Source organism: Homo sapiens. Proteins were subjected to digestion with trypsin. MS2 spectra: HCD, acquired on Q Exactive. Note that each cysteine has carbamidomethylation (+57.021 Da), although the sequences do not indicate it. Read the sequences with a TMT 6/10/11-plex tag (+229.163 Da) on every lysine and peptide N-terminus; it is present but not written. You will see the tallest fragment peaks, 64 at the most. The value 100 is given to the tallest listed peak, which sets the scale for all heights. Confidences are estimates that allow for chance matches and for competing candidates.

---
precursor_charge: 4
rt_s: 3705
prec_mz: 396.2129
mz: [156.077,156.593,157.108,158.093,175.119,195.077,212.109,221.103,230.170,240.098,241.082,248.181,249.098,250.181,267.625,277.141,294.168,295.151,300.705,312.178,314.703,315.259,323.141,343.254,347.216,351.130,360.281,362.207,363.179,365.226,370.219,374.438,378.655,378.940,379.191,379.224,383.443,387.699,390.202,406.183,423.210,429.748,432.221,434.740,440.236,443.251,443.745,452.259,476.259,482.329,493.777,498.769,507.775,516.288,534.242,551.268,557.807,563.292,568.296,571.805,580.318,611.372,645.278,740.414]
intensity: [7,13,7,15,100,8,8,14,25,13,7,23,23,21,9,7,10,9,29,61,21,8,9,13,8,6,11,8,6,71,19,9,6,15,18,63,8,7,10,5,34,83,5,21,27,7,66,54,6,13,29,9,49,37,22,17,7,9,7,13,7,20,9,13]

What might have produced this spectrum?
LREEEQQQHR
Confidence: firm
Lower-ranked matches: -

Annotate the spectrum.
- 175.12: y1
- 443.75: b5 2+
- 379.22: b4 2+
- 312.18: y2
- 507.78: b6 2+
- 423.21: y3-NH3
- 440.24: y3
- 230.17: tag ion
- 250.18: b2 2+
- 434.74: b5-H2O 2+
- 314.70: b3 2+
- 611.37: b3-NH3
- 370.22: b4-H2O 2+
- 551.27: y4-NH3
- 158.09: y1-NH3
- 156.59: y2 2+
- 482.33: b2-NH3
- 343.25: b1
- 740.41: b4-NH3
- 571.81: b7 2+
- 294.17: y2-H2O
- 563.29: b7-NH3 2+
- 295.15: y2-NH3
- 498.77: b6-H2O 2+
- 315.26: a1
- 212.11: y3-NH3 2+
- 568.30: y4
- 157.11: y1-H2O

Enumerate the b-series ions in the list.
b1, b2, b3, b4, b5, b6 and b7.